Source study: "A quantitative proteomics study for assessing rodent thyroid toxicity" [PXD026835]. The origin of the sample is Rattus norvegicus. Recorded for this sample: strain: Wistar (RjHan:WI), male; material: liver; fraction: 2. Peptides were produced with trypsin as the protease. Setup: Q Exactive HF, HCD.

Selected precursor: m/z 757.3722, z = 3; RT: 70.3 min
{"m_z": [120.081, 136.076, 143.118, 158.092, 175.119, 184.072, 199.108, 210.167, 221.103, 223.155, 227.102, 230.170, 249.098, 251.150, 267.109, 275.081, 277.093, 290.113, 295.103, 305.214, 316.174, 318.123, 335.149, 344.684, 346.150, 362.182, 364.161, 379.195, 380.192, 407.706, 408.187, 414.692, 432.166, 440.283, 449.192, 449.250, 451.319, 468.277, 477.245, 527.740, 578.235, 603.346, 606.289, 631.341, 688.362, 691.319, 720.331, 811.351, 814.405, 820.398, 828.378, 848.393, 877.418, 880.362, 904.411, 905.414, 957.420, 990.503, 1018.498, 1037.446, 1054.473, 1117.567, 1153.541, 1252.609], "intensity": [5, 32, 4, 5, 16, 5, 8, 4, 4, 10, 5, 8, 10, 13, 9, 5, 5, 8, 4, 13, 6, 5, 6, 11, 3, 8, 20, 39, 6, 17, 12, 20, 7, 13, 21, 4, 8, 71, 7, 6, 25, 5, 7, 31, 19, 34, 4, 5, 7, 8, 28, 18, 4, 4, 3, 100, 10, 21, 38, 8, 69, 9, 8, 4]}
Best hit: [TMTpro]-YYGC[Carbamidomethyl]GLVVPEHLENC[Carbamidomethyl]R
Posterior probability: 99%
Lower-ranked matches: none
Modifications: a TMTpro tag on the N-terminus, carbamidomethylation on C4 and carbamidomethylation on C15; Formula: C93[13C]7H153N25[15N]2O29S2; Error: +0.1 ppm; Bond coverage: 15 of 15; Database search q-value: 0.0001; From protein: Arsenite methyltransferase (As3mt, Q8VHT6); Location: 58-73; Taxon: Rattus norvegicus; Residues whose order the peaks leave open: none
Peak assignments: 175.119 = y1 | 335.149 = y2 | 449.192 = y3 | 578.235 = y4 | 691.319 = y5 | 828.378 = y6 | 414.692 = y6²⁺ | 957.420 = y7 | 1054.473 = y8 | 527.740 = y8²⁺ | 1153.541 = y9 | 1252.609 = y10 | 468.277 = b1 | 631.341 = b2 | 688.362 = b3 | 848.393 = b4 | 905.414 = b5 | 1018.498 = b6 | 1117.567 = b7 | 158.092 = y1-NH3 | 318.123 = y2-NH3 | 432.166 = y3-NH3 | 811.351 = y6-NH3 | 1037.446 = y8-NH3 | 440.283 = a1 | 603.346 = a2 | 820.398 = a4 | 877.418 = a5 | 990.503 = a6 | 199.108 = internal PE-CO | 223.155 = internal HL-CO | 227.102 = internal PE | 249.098 = internal EH-H2O | 251.150 = internal HL | 267.109 = internal EH | 275.081 = internal NC[Carbamidomethyl] | 346.150 = internal PEH-H2O | 362.182 = internal EHL-H2O | 364.161 = internal PEH | 380.192 = internal EHL | 477.245 = internal PEHL | 606.289 = internal PEHLE | 720.331 = internal PEHLEN | 136.076 = imm Y | 305.214 = cleaved tag